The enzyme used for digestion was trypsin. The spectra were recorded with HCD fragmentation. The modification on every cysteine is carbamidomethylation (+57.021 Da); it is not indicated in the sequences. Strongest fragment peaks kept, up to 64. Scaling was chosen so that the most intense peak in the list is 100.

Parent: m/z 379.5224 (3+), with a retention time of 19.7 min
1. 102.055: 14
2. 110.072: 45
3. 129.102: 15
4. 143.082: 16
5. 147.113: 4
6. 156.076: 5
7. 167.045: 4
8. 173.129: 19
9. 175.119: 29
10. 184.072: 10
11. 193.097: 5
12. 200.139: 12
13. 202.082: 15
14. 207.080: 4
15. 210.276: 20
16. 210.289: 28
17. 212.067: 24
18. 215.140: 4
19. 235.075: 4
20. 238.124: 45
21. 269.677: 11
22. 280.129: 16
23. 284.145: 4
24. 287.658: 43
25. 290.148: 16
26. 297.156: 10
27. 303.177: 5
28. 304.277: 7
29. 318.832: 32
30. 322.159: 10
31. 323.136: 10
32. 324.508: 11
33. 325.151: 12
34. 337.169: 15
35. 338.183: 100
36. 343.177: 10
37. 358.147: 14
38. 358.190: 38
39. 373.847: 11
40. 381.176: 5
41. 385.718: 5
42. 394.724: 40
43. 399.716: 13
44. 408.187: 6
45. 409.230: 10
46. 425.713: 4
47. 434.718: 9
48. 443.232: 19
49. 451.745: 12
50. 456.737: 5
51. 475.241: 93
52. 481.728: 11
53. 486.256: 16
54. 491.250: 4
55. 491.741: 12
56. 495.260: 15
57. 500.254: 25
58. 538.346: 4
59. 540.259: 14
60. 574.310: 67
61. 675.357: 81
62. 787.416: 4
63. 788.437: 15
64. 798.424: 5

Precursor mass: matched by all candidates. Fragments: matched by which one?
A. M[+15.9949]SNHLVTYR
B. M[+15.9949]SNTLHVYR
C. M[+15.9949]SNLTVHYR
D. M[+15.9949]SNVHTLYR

Which one? C, M[+15.9949]SNLTVHYR. Matched b and y ion counts: 8 for A, 10 for B, 13 for C and 8 for D.

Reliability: 0.99
Fragment annotation:
175.12  y1
338.18  y2
475.24  y3
238.12  y3(2+)
574.31  y4
287.66  y4(2+)
675.36  y5
788.44  y6
394.72  y6(2+)
451.75  y7(2+)
495.26  y8(2+)
235.08  b2
481.73  b8(2+)
385.72  y6-18(2+)
443.23  y7-17(2+)
486.26  y8-18(2+)
207.08  a2
358.19  parent-64(3+)
373.85  parent-17(3+)
184.07  internal-SN-18
202.08  internal-SN
215.14  internal-LT
110.07  H immonium